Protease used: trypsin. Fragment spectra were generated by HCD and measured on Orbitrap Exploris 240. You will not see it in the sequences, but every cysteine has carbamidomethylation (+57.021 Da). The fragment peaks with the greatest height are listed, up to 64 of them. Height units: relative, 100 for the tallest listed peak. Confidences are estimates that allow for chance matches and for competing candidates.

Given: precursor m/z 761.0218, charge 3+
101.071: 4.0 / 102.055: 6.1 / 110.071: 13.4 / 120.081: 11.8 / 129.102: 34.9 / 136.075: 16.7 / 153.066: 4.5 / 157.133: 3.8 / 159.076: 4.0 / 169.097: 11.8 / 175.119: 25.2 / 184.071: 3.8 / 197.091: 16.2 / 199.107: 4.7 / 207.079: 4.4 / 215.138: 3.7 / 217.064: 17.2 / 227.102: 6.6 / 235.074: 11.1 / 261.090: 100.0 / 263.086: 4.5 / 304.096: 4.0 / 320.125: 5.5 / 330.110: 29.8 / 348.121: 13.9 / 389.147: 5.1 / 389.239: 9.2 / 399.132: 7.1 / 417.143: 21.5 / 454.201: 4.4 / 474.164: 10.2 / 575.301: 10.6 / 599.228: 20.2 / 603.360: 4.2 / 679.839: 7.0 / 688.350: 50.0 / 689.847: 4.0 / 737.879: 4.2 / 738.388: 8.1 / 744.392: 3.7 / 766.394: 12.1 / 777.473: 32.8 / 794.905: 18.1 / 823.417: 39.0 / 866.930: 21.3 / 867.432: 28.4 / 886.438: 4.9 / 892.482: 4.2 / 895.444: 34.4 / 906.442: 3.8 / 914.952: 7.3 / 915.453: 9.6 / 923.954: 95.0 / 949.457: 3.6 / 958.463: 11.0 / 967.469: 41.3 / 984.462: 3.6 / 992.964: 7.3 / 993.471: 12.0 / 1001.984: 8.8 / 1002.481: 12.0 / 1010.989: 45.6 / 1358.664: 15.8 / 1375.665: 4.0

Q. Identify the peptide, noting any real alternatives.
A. (ac)-AM(ox)SSGGSGGGVPEQEDSVLFRR (prob. 0.99)

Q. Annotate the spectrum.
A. 175.12 (y1+ +R), 777.47 (y6+), 389.24 (y6++), 575.30 (y9++ +QED), 688.35 (y11++ +PE), 737.88 (y12++ +V), 766.39 (y13++ +G), 794.91 (y14++ +G), 823.42 (y15++ +G), 866.93 (y16++ +S), 895.44 (y17++ +G), 923.95 (y18++ +G), 967.47 (y19++ +S), 1010.99 (y20++ +S), 261.09 (b2+ +(ac)-AM(ox)), 348.12 (b3+ +S), 1358.66 (y11-NH3+), 679.84 (y11-NH3++), 886.44 (y17-H2O++), 914.95 (y18-H2O++), 958.46 (y19-H2O++), 1001.98 (y20-H2O++), 1002.48 (y20-NH3++), 197.09 (b2-CH4SO+), 330.11 (b3-H2O+), 417.14 (b4-H2O+), 474.16 (b5-H2O+), 320.13 (a3+), 199.11 (internal PE-CO), 207.08 (internal M(ox)S-CO), 217.06 (internal M(ox)S-H2O), 227.10 (internal PE), 235.07 (internal M(ox)S), 599.23 (internal PEQED), 101.07 (imm Q), 102.06 (imm E), 120.08 (imm F), 867.43 (y16++ 13C), 915.45 (y18-H2O++ 13C)

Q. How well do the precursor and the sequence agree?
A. Compared with the calculated m/z (761.0220), the error amounts to -0.2 ppm.

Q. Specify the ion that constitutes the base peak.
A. m/z 261.090, ion b2+, the first 2 residues (AM), charge 1+.

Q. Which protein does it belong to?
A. Survival motor neuron protein (SMN1, Q16637), residues 2 to 23.

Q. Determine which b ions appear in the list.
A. b2 and b3.